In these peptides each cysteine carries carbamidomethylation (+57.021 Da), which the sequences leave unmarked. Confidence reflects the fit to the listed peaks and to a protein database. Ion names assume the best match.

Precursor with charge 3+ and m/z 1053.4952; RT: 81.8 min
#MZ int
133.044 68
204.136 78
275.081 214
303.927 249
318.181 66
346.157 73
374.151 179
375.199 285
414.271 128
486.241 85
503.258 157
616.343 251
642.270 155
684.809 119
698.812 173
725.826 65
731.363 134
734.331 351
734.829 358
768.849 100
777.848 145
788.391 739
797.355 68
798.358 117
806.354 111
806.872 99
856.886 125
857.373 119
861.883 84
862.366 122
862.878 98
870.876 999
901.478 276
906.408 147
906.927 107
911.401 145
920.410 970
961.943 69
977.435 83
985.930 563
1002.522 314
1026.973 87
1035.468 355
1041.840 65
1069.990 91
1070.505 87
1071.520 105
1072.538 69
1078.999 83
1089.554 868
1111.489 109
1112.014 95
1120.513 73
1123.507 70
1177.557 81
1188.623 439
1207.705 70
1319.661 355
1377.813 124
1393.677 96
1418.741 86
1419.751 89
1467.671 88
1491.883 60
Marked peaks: y2 +GK 204.136 | y3 +N 318.181 | y4 +G 375.199 | y5 +Q 503.258 | y6 +L 616.343 | y7 +D 731.363 | y8 +G 788.391 | y9 +L 901.478 | y10 +T 1002.522 | y11 +S 1089.554 | y12 +V 1188.623 | y13 +M 1319.661 | y14 +V 1418.741 | b2 +CN 275.081 | b3 +V 374.151 | b7 798.358 | b10 +TSH 1123.507 | b11++ +C 642.270 | b12++ +L 698.812 | b13++ +A 734.331 | b14++ +S 777.848 | b15++ +G 806.354 | b16++ +E 870.876 | b17++ +V 920.410 | b18++ +M 985.930 | b19++ +V 1035.468 | y11-NH3 1072.538 | b13-NH3++ 725.826 | b14-H2O++ 768.849 | b15-H2O++ 797.355 | b16-H2O++ 861.883 | b16-NH3++ 862.366 | b17-H2O++ 911.401 | b20-H2O++ 1069.990 | b21-H2O++ 1120.513 | a1 133.044 | a3 346.157 | b13++ isotope 734.829 | y14 isotope 1419.751
Call: CNVSSLHTSHCLASGEVMVSTLGDLQGNGK
ID confidence: 0.99
Formula: C128H212N40O47S3; Monoisotopic mass: 3157.4591 Da; Precursor mass error: +1.5 ppm; Intensity explained: 79%; Backbone bonds with an ion: 22 of 29; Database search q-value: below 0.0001; Species: Mus musculus; Precursor neutral mass: 3157.464 Da; Residues whose order the peaks leave open: C1-N2, S4-H7, T8-H10, G29-K30

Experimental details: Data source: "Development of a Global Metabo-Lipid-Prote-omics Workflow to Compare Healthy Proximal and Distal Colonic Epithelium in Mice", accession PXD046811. Species sampled: Mus musculus. The peptides come from proteins digested with trypsin. Recorded with HCD fragmentation (instrument: Q Exactive HF-X).